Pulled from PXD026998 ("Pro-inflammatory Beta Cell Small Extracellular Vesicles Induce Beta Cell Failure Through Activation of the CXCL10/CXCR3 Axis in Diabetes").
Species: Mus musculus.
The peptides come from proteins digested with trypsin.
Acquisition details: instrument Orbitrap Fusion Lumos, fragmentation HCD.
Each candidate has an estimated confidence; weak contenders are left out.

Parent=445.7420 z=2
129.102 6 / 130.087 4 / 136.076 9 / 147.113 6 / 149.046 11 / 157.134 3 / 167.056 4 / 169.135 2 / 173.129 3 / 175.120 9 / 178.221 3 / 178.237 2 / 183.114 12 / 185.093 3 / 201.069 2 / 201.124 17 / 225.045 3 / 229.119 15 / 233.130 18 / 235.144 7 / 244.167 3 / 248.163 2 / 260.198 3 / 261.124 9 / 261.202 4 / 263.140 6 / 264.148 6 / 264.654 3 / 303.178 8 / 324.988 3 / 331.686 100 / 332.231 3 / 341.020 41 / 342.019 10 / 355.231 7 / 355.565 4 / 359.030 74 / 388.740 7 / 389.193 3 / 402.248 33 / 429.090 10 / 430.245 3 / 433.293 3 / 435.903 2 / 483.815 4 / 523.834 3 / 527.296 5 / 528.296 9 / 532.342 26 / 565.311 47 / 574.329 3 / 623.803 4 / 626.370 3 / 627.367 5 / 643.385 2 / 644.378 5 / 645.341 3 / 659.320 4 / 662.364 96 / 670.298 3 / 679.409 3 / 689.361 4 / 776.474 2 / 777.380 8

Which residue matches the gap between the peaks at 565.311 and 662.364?
The gap is 97.053, which matches proline (P), residue mass 97.053.

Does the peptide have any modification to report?
Negative.

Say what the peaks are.
- y1 +R, 175.120
- y2 +Q, 303.178
- y3 +V, 402.248
- y4 +Y, 565.311
- y5 +P, 662.364
- y5(2+), 331.686
- b2 +LD, 229.119
- y5-NH3, 645.341
- a2, 201.124
- int PY-CO, 233.130
- int YV-CO, 235.144
- int PY, 261.124
- int YV, 263.140
- immonium Y, 136.076

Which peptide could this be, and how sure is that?
LDPYVQR
Probability: 0.99

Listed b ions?
b2.

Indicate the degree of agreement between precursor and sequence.
Error +4.1 ppm vs. calculated m/z 445.7402.

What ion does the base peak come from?
Peak m/z 331.686 -> y5(2+): the last 5 residues (PYVQR), charge 2+.

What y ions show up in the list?
y1, y2, y3, y4 and y5.